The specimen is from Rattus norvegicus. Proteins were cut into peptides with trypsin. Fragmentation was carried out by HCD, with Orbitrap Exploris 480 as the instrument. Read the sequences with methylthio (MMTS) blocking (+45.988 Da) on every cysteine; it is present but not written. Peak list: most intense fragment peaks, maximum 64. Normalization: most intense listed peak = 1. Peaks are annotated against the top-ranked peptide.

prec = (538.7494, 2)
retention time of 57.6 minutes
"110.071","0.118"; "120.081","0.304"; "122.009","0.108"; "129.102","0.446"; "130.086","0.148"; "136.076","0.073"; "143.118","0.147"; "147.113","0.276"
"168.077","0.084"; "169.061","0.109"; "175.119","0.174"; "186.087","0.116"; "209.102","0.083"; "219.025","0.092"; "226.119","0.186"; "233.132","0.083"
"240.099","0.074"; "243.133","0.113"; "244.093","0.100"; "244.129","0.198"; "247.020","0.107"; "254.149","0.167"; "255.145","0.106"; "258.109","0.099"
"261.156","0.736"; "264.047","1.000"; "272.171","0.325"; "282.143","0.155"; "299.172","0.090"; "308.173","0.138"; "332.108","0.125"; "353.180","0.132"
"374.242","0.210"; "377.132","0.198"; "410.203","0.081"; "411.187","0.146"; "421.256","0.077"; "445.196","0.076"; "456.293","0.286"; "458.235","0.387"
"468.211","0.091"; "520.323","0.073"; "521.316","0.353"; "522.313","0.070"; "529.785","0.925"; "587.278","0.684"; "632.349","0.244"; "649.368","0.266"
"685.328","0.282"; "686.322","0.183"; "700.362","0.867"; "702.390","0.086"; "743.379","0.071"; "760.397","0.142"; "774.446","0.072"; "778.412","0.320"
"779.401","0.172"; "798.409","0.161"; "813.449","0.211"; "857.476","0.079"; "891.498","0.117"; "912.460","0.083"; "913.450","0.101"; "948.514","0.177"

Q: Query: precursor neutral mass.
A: In daltons, 1075.484, from (m/z − 1.00728) × 2.

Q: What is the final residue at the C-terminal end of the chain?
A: R = arginine.

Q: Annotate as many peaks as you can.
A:
- 122.01: a(1)
- 175.12: y(1)
- 247.02: b(2)-NH3
- 255.15: y(2)-NH3
- 264.05: b(2)
- 272.17: y(2)
- 377.13: b(3)
- 458.24: y(4)
- 587.28: y(5)
- 700.36: y(6)
- 813.45: y(7)

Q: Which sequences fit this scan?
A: CNILEGEPR, confident, 99%

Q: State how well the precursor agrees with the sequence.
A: Calculated m/z 538.7468 implies an error of +4.8 ppm.

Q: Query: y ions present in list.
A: y1, y2, y4, y5, y6 and y7.

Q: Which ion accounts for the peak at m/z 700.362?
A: Peak at m/z 700.362, assigned y(6): the last 6 residues (LEGEPR), charge 1+.

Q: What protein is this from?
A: Receptor protein-tyrosine kinase (Egfr, A0ABK0LZB0), residues 544 to 552.